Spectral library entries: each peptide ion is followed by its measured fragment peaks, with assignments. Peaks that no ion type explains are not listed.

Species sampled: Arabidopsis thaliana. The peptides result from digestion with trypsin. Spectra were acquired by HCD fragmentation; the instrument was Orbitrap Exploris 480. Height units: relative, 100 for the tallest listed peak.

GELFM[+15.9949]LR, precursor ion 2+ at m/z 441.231
120.081   85 [imm(F)]
159.076   99 [a2]
175.119   68 [y1]
187.071   74 [b2]
288.202   21 [y2]
371.240   33 [y3-CH4SO]
435.239   37 [y3]
518.308   100 [y4-CH4SO]
582.306   99 [y4]
631.393   97 [y5-CH4SO]
695.394   45 [y5]
Chance of being right: 0.99

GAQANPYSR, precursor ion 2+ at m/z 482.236
129.066   31 [b2]
136.075   7 [imm(Y)]
175.119   25 [y1]
200.103   14 [internal-AQ]
257.124   28 [b3]
261.638   15 [y4²⁺]
262.149   8 [y2]
328.160   9 [b4]
409.201   30 [y7-H2O²⁺]
425.213   6 [y3]
505.243   12 [y4-NH3]
522.267   100 [y4]
619.285   7 [y5-NH3]
636.307   52 [y5]
707.347   88 [y6]
818.377   17 [y7-NH3]
835.405   16 [y7]
Chance of being right: 0.99

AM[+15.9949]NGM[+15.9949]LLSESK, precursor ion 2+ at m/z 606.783
129.102   100 [y1-H2O]
130.086   25 [y1-NH3]
147.112   49 [y1]
155.081   13 [b2-CH4SO]
219.078   23 [b2]
234.145   42 [y2]
269.125   12 [b3-CH4SO]
450.220   33 [y4]
563.302   23 [y5]
574.783   16 [precursor-CH4SO²⁺]
930.489   28 [y9-CH4SO]
994.482   33 [y9]
Chance of being right: 0.99